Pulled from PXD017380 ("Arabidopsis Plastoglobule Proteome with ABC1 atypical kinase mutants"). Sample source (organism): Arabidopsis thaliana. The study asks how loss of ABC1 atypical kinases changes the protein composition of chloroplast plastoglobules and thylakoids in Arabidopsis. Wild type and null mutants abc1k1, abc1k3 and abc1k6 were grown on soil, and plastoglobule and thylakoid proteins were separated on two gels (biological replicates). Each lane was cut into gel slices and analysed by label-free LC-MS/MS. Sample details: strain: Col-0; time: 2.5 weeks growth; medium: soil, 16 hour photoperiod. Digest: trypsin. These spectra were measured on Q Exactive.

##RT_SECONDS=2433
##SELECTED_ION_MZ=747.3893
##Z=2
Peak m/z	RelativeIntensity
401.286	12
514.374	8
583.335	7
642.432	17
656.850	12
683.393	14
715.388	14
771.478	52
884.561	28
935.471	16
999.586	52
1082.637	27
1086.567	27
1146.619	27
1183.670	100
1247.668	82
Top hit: VM[Oxidation]TM[Oxidation]DIEQLLLR - 99%
Modified residues: oxidation on M2 and oxidation on M4
Precursor error: +0.7 ppm
Explained intensity: 79%
Cleavages seen: 8 of 11
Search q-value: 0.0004
Measured neutral mass: 1492.764 Da
Fragment annotation:
y_3 401.286
y_4 514.374
y_5 642.432
p-CH4SO++ 715.388
y_6 771.478
y_7 884.561
y_8 999.586
y_9 1146.619
y_10-CH4SO 1183.670
y_10 1247.668